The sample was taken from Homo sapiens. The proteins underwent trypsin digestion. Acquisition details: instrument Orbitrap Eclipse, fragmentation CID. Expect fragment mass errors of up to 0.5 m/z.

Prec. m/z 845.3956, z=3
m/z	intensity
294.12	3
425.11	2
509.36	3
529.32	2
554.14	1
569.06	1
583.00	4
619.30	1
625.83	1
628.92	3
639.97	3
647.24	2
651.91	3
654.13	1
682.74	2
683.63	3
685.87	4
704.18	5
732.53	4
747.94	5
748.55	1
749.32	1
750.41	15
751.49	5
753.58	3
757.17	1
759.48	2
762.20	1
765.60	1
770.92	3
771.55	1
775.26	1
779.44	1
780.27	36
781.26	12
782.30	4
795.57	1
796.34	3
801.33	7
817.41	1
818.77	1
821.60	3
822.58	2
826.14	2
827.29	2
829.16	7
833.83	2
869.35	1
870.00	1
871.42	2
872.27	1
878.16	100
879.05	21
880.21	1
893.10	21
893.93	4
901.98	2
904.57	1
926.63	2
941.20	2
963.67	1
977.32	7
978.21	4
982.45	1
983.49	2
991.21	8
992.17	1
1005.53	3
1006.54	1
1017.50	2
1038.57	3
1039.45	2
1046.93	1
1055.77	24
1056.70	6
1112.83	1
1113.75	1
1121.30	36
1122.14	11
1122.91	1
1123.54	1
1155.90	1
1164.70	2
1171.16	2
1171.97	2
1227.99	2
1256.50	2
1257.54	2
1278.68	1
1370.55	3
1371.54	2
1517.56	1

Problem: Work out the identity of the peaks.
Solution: 878.16 b13(2+) | 1121.30 b17(2+) | 780.27 y6 | 1055.77 b16(2+) | 893.10 y15(2+) | 750.41 b4 | 781.26 y6+i | 991.21 b15(2+) | 751.49 b4+i | 685.87 y11(2+) | 732.53 b4-H2O | 294.12 y2 | 1370.55 y11 | 639.97 b9(2+) | 628.92 y10(2+) | 821.60 b12(2+) | 1256.50 y10 | 926.63 b14(2+) | 425.11 y3 | 759.48 y12(2+) | 1257.54 y10+i | 1371.54 y11+i

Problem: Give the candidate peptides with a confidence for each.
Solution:
1) (tmtpro)-QMSVPGIFNPHEIPEEMC(cam)D, probability 99%

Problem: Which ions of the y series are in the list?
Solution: y2, y3, y6, y10, y11, y12 and y15.